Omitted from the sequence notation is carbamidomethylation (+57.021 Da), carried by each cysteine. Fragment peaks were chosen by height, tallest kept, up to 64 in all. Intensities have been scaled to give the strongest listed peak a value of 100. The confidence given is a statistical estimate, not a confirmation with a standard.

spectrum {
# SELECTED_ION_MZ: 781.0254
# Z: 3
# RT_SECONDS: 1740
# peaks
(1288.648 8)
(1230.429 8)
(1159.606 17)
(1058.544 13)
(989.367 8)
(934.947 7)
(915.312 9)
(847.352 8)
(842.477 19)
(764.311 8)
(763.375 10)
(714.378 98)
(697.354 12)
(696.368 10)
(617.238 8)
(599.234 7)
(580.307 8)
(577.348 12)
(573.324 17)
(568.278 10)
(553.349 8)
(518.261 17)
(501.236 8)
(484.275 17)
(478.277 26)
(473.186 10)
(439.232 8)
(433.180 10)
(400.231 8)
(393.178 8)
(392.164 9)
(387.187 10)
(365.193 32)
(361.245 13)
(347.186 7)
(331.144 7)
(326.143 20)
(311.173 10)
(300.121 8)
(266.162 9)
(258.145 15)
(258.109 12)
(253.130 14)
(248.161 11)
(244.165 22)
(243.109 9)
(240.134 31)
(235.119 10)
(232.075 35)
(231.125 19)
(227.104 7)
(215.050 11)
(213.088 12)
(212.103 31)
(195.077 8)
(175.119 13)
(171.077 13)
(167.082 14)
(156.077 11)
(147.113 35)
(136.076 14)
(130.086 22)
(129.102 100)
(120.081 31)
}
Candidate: PNNM(+15.99)GSFTSTETSEKPVNQEK
Reliability: 99%
Not ruled out: none found
Mods: oxidation on M4; Elemental formula: C96H153N27O39S; Calculated monoisotopic mass: 2340.0540 Da; Precursor error: +0.2 ppm; Share of listed intensity explained: 56%; Cleavages seen: 12 of 20; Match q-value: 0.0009; From protein: Probable endolytic peptidoglycan transglycosylase RlpA (rlpA, Q73L35)
Identified fragments:
ion	m/z
y1	147.113
y4	518.261
y6	714.378
y7	842.477
y9	1058.544
y10	1159.606
y10 2+	580.307
y11	1288.648
y17 2+	934.947
b2	212.103
b3	326.143
b4	473.186
b6	617.238
b7	764.311
y1-H2O	129.102
y1-NH3	130.086
y2-H2O	258.145
y3-NH3	387.187
y4-NH3	501.236
y6-H2O	696.368
y6-NH3	697.354
b2-NH3	195.077
b6-H2O	599.234
b8-H2O	847.352
int NQ	243.109
int QE	258.109
int PVN	311.173
int GSFT	393.178
int PVNQ	439.232
int PVNQE	568.278
imm. F	120.081

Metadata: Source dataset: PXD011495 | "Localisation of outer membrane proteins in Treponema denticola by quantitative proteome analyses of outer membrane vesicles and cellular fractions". The sample is from Treponema denticola ATCC 35405. Sample conditions: strain: ATCC 35405. Digestion protease: trypsin. Measured on Q Exactive.